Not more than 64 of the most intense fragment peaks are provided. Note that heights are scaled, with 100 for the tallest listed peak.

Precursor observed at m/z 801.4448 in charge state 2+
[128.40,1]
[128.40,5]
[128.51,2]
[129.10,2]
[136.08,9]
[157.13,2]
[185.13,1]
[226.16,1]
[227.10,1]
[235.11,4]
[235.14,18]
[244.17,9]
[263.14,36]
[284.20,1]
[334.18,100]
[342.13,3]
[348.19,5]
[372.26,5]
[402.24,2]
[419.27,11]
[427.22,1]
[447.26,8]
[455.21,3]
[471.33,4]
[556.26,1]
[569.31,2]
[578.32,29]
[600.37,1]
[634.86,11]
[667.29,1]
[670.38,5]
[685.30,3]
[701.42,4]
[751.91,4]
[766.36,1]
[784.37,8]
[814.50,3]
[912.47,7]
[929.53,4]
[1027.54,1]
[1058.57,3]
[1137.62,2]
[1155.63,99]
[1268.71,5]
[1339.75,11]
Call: VYALPEDITEVKPK
Match probability: 99%
Elemental formula: C74H120N16O23
Calculated monoisotopic mass: 1600.8712 Da
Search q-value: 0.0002
Order not shown by the fragments: P13-K14
Marked peaks:
[128.40,1] none
[128.40,5] none
[128.51,2] none
[129.10,2] y1-18
[136.08,9] Imm-Y
[157.13,2] internal AL-28
[185.13,1] internal AL
[226.16,1] y2-18
[227.10,1] internal PE
[235.11,4] internal YA
[235.14,18] a2
[244.17,9] y2
[263.14,36] b2
[284.20,1] none
[334.18,100] b3
[342.13,3] internal PED
[348.19,5] internal YAL
[372.26,5] y3
[402.24,2] none
[419.27,11] a4
[427.22,1] none
[447.26,8] b4
[455.21,3] internal LPED
[471.33,4] y4
[556.26,1] internal PEDIT
[569.31,2] y10-18^2+
[578.32,29] y10^2+
[600.37,1] y5
[634.86,11] y11^2+
[667.29,1] none
[670.38,5] y12^2+
[685.30,3] internal PEDITE
[701.42,4] y6
[751.91,4] y13^2+
[766.36,1] none
[784.37,8] none
[814.50,3] y7
[912.47,7] none
[929.53,4] y8
[1027.54,1] none
[1058.57,3] y9
[1137.62,2] y10-18
[1155.63,99] y10
[1268.71,5] y11
[1339.75,11] y12

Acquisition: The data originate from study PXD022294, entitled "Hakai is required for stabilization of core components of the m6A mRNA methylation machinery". The material is from Drosophila melanogaster. Recorded for this sample: strain: S2R+; material: cells; silac mix: Hakai knockdown (heavy) vs lacZ control knockdown (light), forward. Proteins were digested with trypsin. Peptides were fragmented with HCD and the spectra were recorded on Q Exactive Plus.